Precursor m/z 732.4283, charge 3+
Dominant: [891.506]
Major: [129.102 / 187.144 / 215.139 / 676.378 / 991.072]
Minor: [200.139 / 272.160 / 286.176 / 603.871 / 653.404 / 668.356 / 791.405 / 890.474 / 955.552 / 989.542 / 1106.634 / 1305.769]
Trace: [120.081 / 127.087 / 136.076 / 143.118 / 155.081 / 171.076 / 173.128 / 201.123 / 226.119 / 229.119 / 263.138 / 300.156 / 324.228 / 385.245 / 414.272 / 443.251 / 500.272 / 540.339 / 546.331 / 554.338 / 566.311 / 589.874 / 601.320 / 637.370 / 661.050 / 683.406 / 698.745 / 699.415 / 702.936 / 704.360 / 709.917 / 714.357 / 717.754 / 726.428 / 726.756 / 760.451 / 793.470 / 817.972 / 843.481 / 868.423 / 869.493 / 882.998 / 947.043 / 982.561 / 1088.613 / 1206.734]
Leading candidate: TLAKPNIRNVVVVDGVRTPF (90%)
Modified residues: none
Mass error: +2.0 ppm
Backbone bonds with an ion: 10 of 19
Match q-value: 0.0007
Source protein: Trifunctional enzyme subunit beta, mitochondrial (HADHB, P55084)
Location: 45-64
Order not fixed by the main ion series: P5-V10, G15-T18, P19-F20
Annotation:
263.14 y2
676.38 y6
791.41 y7
890.47 y8
989.54 y9
1088.61 y10
891.51 y16++
955.55 y17++
637.37 y17+++
991.07 y18++
661.05 y18+++
698.75 y19+++
215.14 b2
286.18 b3
414.27 b4
554.34 b10++
1206.73 b11
603.87 b11++
653.40 b12++
702.94 b13++
760.45 b14++
883.00 y16-NH3++
947.04 y17-NH3++
982.56 y18-NH3++
187.14 a2
726.43 parent-H2O+++
726.76 parent-NH3+++
200.14 internal-AK
120.08 immonium F

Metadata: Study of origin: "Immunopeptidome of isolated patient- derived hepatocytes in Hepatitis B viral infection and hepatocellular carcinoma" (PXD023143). Sample species: Homo sapiens. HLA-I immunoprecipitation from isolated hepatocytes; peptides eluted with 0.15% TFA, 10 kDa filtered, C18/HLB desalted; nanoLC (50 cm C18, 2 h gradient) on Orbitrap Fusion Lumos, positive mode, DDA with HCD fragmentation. Sample conditions: extract: HLA-I bound peptides (immunoprecipitation). Data were acquired on peptides that had not been treated with a protease. These are HCD spectra acquired on Orbitrap Fusion Lumos.